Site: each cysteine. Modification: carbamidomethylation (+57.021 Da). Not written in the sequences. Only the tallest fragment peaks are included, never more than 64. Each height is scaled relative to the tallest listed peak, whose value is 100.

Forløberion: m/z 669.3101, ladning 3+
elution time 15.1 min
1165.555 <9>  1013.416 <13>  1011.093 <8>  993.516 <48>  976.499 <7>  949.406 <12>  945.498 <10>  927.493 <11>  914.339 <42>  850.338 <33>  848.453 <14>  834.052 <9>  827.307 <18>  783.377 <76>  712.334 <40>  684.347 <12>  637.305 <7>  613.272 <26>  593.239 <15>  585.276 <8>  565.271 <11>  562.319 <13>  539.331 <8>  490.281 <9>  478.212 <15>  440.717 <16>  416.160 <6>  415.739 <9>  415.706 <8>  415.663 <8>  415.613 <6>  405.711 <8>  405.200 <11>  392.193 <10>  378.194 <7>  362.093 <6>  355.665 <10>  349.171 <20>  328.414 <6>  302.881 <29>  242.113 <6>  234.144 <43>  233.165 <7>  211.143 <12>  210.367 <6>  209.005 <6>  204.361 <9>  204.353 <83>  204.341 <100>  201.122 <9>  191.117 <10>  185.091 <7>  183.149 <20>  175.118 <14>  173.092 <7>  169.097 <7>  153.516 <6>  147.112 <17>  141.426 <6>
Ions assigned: 147.112 = y1, 169.097 = internal AP, 183.149 = internal PL-CO, 191.117 = a2, 211.143 = internal PL, 234.144 = y2, 349.171 = y3, 392.193 = b7(2+), 440.717 = b8(2+), 478.212 = y4, 585.276 = a5, 593.239 = y5, 613.272 = b5, 684.347 = a6, 712.334 = b6, 783.377 = b7, 827.307 = y7, 850.338 = y8-CH4SO, 914.339 = y8, 949.406 = y9-CH4SO, 993.516 = b9, 1013.416 = y9
Top candidate: FAQEHVAPLVSSM(+15.99)DEN(+0.98)SK [confident, 99%]
PTMs: oxidation on M13 and deamidation on N16
Calculated monoisotopic mass: 2004.9099 Da
Precursor error: -0.7 ppm
Cleavages seen: 12 of 17
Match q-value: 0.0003
Protein match: Short/branched chain specific acyl-CoA dehydrogenase, mitochondrial (Acadsb, Q9DBL1)
Species: Mus musculus
Order not fixed by the main ion series: F1-H5, S12-M13

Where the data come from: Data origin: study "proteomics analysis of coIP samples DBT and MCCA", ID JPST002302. Taxonomy: Mus musculus. The sample: treatment: anti-MCCA antibody pull-down. Enzyme: trypsin. The mass spectrometer used was Q Exactive, with HCD as the fragmentation method.